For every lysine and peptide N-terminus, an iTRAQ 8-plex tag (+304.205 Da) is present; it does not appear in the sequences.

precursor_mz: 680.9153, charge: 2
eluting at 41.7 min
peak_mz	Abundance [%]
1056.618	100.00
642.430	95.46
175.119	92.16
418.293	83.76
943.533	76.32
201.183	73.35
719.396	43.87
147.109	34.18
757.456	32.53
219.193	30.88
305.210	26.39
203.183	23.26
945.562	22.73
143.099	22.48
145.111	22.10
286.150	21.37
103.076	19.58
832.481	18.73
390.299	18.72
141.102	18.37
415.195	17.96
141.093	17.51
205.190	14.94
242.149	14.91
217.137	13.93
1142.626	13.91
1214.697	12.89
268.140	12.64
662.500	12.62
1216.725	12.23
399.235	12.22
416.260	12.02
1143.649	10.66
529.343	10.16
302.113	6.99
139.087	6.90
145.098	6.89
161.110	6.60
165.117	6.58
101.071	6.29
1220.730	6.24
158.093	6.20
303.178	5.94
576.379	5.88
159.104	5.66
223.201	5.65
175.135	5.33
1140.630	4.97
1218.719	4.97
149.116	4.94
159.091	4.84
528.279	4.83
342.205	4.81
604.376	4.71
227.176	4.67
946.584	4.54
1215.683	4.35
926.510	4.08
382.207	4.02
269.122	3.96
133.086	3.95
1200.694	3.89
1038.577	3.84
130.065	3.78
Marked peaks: y5 at 642.430 | y1 at 175.119 | b1 at 418.293 | y7 at 943.533 | b3 at 719.396 | y6 at 757.456 | tag ion at 305.210 | b5 at 945.562 | y2-NH3 at 286.150 | b4 at 832.481 | a1 at 390.299 | int WDL at 415.195 | int LQ at 242.149 | y3-NH3 at 399.235 | y3 at 416.260 | y4 at 529.343 | int WD at 302.113 | immonium Q at 101.071 | y1-NH3 at 158.093 | y2 at 303.178 | a2 at 576.379 | immonium W at 159.091 | int WDLL at 528.279 | b2 at 604.376 | int LL at 227.176 | y7-NH3 at 926.510
Rank 1: LWDLLLQR (secure, 99%)
Modifications: only the fixed ones; Chemical formula: C57[13C]7H105N16[15N]O15; Calculated mass: 1359.8181 Da; Share of listed intensity explained: 54%; Backbone bonds with an ion: 7 of 7; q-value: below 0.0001; From protein: Spectrin alpha chain, non-erythrocytic 1 (A0A3Q1EVZ1); Protein's organism: Acanthochromis polyacanthus; Observed mass: 1359.816 Da; Residues the ladder does not order: none

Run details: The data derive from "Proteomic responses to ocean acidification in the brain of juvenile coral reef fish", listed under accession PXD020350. Biological source: Acanthochromis polyacanthus. Experimental condition: material: whole brain; time: juvenile, 5 weeks old; extract: protein, tryptic peptides, SCX fractionated; mixed channels: control and elevated CO2 (short-term, long-term, inter-generational) for sensitive and tolerant parental phenotypes. Peptides were generated by digestion with trypsin. Instrument for these spectra: Q Exactive HF.